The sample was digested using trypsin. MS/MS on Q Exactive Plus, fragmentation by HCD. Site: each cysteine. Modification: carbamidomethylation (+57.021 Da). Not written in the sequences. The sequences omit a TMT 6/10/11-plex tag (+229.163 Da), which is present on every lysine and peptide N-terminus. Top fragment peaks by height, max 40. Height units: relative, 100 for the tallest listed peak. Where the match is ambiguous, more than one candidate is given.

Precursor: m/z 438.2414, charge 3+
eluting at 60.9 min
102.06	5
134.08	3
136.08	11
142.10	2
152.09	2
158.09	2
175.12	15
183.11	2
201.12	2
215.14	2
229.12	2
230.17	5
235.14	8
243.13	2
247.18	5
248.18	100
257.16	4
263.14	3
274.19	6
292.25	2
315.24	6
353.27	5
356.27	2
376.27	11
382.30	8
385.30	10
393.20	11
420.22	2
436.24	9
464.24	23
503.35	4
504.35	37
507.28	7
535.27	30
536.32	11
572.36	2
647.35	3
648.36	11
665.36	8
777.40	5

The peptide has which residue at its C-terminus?
The residue is arginine (R).

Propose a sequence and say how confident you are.
#1 M[Dioxidation]AALEVYVR	0.90

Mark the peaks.
- b3, 535.27
- b2, 464.24
- y1, 175.12
- Y immonium, 136.08
- y4, 536.32
- b1, 393.20
- b4, 648.36
- a2, 436.24
- VY-CO internal, 235.14
- y5, 665.36
- a3, 507.28
- y2, 274.19
- E immonium, 102.06
- intact tag, 230.17
- b5, 777.40
- y2-NH3, 257.16
- VY internal, 263.14
- y5-H2O, 647.35
- y1-NH3, 158.09
- LE internal, 243.13
- EV internal, 229.12
- y3-NH3, 420.22
- EV-CO internal, 201.12
- LE-CO internal, 215.14

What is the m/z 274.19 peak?
m/z 274.19 is labelled y2, which refers to the last 2 residues (VR), charge 1+.